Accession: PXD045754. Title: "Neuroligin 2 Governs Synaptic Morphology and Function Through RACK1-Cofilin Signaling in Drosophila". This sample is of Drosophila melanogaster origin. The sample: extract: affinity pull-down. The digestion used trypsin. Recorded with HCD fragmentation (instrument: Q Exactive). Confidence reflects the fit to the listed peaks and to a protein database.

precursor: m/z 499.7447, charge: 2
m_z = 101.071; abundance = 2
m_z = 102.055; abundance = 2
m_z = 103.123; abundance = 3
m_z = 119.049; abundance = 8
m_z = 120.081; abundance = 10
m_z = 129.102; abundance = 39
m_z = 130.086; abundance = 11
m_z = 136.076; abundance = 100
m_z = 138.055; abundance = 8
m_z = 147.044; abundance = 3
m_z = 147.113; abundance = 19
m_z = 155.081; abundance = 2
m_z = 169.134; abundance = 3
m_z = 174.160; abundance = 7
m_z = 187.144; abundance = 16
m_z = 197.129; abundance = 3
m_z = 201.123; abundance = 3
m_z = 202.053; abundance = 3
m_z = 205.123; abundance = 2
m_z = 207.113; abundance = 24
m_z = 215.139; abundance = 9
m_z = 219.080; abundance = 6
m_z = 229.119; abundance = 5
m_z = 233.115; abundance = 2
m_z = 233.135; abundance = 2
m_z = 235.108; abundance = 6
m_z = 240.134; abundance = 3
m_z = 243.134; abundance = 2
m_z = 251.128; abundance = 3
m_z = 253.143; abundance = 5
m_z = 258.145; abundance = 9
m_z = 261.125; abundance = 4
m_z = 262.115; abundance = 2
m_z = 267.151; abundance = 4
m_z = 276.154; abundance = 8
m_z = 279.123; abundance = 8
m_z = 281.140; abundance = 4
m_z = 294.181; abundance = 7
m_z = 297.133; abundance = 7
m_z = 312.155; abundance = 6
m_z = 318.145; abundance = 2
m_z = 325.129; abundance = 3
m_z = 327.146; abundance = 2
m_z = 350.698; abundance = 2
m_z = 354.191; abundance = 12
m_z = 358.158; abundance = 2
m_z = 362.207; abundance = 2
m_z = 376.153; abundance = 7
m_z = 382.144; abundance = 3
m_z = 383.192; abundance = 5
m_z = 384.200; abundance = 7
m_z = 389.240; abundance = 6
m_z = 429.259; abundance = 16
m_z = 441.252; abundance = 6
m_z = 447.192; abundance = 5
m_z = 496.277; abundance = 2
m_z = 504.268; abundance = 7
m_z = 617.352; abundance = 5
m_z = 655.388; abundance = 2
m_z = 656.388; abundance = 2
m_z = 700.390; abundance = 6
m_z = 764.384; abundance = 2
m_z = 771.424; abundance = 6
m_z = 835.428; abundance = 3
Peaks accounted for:
mz,ion
102.055,E immonium
129.102,y1-H2O
130.086,y1-NH3
136.076,Y immonium
147.113,y1
201.123,internal-LD-CO
207.113,a2
215.139,internal-IE-CO
219.080,internal-AM(ox)
229.119,internal-LD
235.108,b2
243.134,internal-IE
258.145,y2-H2O
261.125,internal-M(ox)L
276.154,y2
318.145,b3-CH4SO
376.153,internal-M(ox)LD
382.144,b3
389.240,y3
447.192,internal-AM(ox)LD
504.268,y4
617.352,y5
700.390,y6-CH4SO
764.384,y6
771.424,y7-CH4SO
835.428,y7
Match: YAM(ox)LDIEK 0.99
PTMs: oxidation on M3; Formula: C44H71N9O15S; Calculated mass: 997.4790 Da; Bond coverage: 7 of 7; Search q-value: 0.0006; Precursor neutral mass: 997.475 Da